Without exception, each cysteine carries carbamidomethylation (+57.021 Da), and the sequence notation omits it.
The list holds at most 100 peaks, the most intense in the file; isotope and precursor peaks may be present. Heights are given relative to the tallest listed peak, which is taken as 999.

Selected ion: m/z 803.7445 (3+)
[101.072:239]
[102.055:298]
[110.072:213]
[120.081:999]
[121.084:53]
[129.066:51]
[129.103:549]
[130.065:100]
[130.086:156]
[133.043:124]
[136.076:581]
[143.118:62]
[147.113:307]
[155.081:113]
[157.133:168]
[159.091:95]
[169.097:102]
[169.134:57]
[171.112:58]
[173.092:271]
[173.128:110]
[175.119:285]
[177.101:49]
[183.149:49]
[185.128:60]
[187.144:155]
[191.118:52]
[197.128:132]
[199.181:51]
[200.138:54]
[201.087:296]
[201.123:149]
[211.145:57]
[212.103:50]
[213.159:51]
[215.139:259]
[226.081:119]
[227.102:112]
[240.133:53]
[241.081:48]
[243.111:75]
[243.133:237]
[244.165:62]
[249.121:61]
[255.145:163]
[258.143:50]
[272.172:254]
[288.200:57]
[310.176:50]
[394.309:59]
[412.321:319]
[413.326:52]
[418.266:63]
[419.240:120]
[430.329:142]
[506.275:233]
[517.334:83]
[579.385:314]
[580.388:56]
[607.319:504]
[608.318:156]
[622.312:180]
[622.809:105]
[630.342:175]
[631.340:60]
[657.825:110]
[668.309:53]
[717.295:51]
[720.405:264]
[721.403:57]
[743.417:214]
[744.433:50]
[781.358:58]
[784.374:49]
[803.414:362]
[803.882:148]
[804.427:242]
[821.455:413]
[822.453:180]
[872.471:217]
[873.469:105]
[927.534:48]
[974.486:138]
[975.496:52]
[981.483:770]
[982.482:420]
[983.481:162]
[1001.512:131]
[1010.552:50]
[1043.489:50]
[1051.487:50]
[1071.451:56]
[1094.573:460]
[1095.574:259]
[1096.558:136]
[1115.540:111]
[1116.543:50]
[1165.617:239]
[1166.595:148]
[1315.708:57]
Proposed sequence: KEATSILEENQALCTITSFPR picked at isotope +1 (0.90)
Modified residues: only the fixed ones; Formula: C103H170N28O36S; Intensity explained: 65%; Source protein: Glutamate--cysteine ligase catalytic subunit (GCLC, P48506); Residues: 129-149; Organism: Homo sapiens; Measured neutral mass: 2408.212 Da (M+1 peak); Residues the ladder does not order: K1-E2, A3-I6
Peak assignments: 175.119 y1, 272.172 y2, 419.240 y3, 506.275 y4, 607.319 y5, 720.405 y6, 821.455 y7, 981.483 y8, 1094.573 y9, 1165.617 y10, 258.143 b2, 630.342 b6, 743.417 b7, 872.471 b8, 1001.512 b9, 1115.540 b10, 622.312 b11++, 657.825 b12++, 255.145 y2-NH3, 240.133 b2-H2O, 803.414 p+++, 155.081 internal AT-H2O, 157.133 internal AL-CO, 173.092 internal AT, 173.128 internal SI-CO, 185.128 internal AL, 187.144 internal TI-CO, 197.128 internal TI-H2O, 201.087 internal EA, 201.123 internal SI, 215.139 internal TI, 243.111 internal NQ, 243.133 internal LE, 101.072 Q immonium, 102.055 E immonium, 120.081 F immonium, 133.043 C(cam) immonium, 121.084 F immonium isotope, 608.318 y5 isotope, 622.809 b11++ isotope, 631.340 b6 isotope, 721.403 y6 isotope, 822.453 y7 isotope, 873.469 b8 isotope, 982.482 y8 isotope, 983.481 y8 2nd isotope, 1095.574 y9 isotope, 1116.543 b10 isotope

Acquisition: The analysed material came from Homo sapiens. Sample details: material: liver tissue; method: LC-MS/MS, Q Exactive HF. Protein digestion was performed with trypsin. Fragmented using HCD.